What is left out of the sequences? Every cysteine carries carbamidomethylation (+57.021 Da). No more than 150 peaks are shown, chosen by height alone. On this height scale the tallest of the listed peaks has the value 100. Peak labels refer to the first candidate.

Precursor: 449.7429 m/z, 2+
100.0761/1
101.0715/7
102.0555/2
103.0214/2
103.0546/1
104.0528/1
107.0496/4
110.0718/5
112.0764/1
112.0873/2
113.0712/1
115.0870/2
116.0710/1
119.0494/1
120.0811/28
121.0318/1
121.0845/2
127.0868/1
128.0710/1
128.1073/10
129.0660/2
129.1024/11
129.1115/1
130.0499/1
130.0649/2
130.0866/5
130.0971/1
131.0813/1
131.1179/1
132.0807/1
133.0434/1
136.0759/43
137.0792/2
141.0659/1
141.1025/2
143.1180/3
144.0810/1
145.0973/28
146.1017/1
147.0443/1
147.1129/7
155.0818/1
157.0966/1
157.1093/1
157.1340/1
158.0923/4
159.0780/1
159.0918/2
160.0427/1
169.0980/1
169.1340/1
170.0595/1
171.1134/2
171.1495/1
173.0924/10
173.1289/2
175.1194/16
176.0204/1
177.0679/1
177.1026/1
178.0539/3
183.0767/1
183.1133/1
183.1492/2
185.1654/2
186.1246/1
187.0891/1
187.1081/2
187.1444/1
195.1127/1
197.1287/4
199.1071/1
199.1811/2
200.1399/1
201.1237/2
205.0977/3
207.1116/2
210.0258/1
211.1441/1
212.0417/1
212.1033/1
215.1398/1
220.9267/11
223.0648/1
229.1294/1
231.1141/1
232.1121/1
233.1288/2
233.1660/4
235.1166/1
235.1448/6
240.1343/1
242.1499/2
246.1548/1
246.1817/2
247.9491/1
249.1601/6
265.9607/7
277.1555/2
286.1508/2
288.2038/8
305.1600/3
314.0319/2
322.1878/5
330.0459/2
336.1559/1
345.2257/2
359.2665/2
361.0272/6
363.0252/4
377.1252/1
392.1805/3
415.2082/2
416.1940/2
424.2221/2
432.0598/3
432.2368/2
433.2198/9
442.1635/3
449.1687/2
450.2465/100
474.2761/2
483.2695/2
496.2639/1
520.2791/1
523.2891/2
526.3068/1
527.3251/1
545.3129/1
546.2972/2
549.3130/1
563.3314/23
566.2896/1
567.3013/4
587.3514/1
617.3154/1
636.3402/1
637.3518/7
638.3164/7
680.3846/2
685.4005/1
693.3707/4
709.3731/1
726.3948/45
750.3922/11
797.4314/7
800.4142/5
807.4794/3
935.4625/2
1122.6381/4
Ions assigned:
- 175.12: y1 +R
- 322.19: y2 +F
- 563.33: y4 +LQ
- 726.39: y5 +Y
- 797.43: y6 +A
- 173.09: b2 +TA
- 336.16: b3 +Y
- 157.11: y1-H2O
- 158.09: y1-NH3
- 305.16: y2-NH3
- 432.24: y3-H2O
- 433.22: y3-NH3
- 709.37: y5-NH3
- 155.08: b2-H2O
- 145.10: a2
- 242.15: int(LQ)
- 249.16: int(YL-CO)
- 277.16: int(YL)
- 101.07: Imm-Q
- 112.09: Imm-R-NH3
- 120.08: Imm-F
- 136.08: Imm-Y
- 121.08: Imm-F iso1
- 137.08: Imm-Y iso1
- 146.10: a2 iso1
Potential peptides:
* TAYLQFR (confident, 99%)
Modifications: none
Theoretical neutral mass: 897.4709 Da
Matched intensity: 40%
Backbone bonds with an ion: 5 of 6
Organism: Mus musculus
Order taken from the database: L4-Q5

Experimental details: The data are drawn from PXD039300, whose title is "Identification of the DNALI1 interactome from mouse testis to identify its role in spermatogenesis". The sample material stems from Mus musculus. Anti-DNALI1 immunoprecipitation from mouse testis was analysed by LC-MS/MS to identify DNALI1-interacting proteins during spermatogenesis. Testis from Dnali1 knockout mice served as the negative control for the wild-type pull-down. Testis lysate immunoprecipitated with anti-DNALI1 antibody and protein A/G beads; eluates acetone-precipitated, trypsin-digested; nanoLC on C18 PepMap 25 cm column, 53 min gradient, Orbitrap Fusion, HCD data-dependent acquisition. Sample details: material: testis; genotype: wild type; treatment: anti-DNALI1 immunoprecipitation; extract: anti-DNALI1 immunoprecipitate; method: Orbitrap Fusion HCD DDA. Cleavage enzyme: trypsin. Note that fragments of known charge are reported as if singly charged.